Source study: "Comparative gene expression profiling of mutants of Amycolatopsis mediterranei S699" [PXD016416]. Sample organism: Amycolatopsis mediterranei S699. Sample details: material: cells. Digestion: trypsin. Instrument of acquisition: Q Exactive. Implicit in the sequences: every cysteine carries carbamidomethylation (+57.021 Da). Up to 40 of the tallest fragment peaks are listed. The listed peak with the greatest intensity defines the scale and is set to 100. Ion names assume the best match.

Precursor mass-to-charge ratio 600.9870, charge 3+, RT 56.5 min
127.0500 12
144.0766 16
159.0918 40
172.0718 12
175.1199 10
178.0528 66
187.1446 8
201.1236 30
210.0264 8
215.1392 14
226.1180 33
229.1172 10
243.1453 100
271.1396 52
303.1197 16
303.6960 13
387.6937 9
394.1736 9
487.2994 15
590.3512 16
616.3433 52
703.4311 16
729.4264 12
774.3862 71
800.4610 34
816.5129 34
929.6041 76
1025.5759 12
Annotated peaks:
m/z 616.3433: y5
m/z 800.4610: y7
m/z 201.1236: a2
m/z 487.2994: y4
m/z 729.4264: y6
m/z 1025.5759: y9
m/z 175.1199: y1
m/z 229.1172: b2
Match: EVELASFPQAIEVVNR
Estimated probability: 90%
Modifications: none; Molecular formula: C80H129N21O26; Error: -1.4 ppm; Matched intensity: 22%; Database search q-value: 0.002; Species: Amycolatopsis mediterranei; Order taken from the database: E1-V2, E3-F7, P8-Q9, V13-N15